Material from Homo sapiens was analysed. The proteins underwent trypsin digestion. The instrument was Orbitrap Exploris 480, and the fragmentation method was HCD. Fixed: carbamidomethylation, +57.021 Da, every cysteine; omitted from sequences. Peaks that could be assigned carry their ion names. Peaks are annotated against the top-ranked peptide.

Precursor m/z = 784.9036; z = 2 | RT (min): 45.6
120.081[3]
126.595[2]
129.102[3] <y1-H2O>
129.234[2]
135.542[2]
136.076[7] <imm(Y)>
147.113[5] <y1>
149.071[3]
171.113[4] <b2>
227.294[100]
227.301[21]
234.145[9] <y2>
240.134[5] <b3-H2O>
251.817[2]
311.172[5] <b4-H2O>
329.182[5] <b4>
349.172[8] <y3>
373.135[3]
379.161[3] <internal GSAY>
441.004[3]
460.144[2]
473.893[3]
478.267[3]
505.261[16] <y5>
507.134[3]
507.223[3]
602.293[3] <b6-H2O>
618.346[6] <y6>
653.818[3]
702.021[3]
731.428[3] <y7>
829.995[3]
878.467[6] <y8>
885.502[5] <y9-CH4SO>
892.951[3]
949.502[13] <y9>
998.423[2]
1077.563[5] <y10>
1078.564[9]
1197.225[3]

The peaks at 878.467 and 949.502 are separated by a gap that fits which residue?
The spacing of 71.035 matches alanine (A), whose residue mass is 71.037.

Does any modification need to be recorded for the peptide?
Yes. Modification list: oxidation on M8.

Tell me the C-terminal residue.
K = lysine.

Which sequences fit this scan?
LGSAYQAM(ox)ILGVDSK (confidence 99%)

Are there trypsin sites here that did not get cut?
Missed sites: 0.

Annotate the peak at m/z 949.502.
m/z 949.502 is identified as y9, representing the last 9 residues (AMILGVDSK), charge 1+.

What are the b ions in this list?
b2 and b4.